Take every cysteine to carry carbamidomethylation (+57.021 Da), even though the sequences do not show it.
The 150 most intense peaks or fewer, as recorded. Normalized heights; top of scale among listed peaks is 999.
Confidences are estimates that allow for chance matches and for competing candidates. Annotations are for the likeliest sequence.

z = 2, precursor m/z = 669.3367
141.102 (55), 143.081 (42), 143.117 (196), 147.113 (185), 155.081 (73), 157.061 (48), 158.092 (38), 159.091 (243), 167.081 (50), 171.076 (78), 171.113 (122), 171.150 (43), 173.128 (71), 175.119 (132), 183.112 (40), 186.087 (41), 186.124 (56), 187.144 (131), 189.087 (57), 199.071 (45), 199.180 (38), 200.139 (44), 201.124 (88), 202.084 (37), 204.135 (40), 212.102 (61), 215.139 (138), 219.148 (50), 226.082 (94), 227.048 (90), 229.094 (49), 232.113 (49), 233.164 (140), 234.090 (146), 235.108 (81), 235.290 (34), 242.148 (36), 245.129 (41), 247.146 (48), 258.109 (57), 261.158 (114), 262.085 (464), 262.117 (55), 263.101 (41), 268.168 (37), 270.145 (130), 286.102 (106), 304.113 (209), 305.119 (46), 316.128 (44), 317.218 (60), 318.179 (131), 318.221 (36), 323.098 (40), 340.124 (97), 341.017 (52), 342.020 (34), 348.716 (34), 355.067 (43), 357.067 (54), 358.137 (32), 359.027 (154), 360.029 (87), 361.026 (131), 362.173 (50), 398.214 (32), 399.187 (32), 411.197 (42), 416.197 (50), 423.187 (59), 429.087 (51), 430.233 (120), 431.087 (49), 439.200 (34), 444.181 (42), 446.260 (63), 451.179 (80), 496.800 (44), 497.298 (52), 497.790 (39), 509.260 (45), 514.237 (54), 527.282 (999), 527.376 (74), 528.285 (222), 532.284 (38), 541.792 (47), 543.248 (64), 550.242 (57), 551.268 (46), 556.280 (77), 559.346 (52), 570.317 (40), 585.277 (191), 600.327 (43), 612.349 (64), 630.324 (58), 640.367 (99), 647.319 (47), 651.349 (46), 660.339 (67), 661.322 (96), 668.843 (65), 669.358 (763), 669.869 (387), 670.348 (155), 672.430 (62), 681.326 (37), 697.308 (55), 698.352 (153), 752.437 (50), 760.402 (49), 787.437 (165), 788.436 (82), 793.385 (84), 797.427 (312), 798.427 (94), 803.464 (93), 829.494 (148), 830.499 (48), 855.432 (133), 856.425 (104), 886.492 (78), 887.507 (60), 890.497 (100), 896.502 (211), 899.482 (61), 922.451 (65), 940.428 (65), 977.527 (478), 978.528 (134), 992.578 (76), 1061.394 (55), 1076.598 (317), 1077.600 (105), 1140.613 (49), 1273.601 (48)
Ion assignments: {"147.113": "y1", "317.218": "y3", "446.260": "y4", "559.346": "y5", "672.430": "y6", "803.464": "y7", "890.497": "y8", "977.527": "y9", "1076.598": "y10", "262.085": "b2", "200.139": "y2-H2O", "201.124": "y2-NH3", "234.090": "a2", "660.339": "prec-H2O++", "978.528": "y9 isotope", "1077.600": "y10 isotope"}
ID: TCVSSMILEVAK - highly likely
Calculated monoisotopic mass: 1336.6731 Da
Precursor mass error: -10.6 ppm
Matched intensity: 18%
Backbone bonds with an ion: 9 of 11
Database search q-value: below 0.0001
Protein match: Fanconi anemia group I protein isoform X1 (Fanci, A0A8C2MN62)
Residues: 358-369
Precursor neutral mass: 1336.659 Da
Order taken from the database: T1-C2, V10-A11

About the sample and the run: The biological source of the sample is Cricetulus griseus. Experimental condition: strain: CHO-K1 (monoclonal antibody producing); material: cells; medium: SFM-II; treatment: 37 °C (no shift). Protease for the digest: trypsin. Instrument used: Orbitrap Eclipse. Fragmentation used: HCD.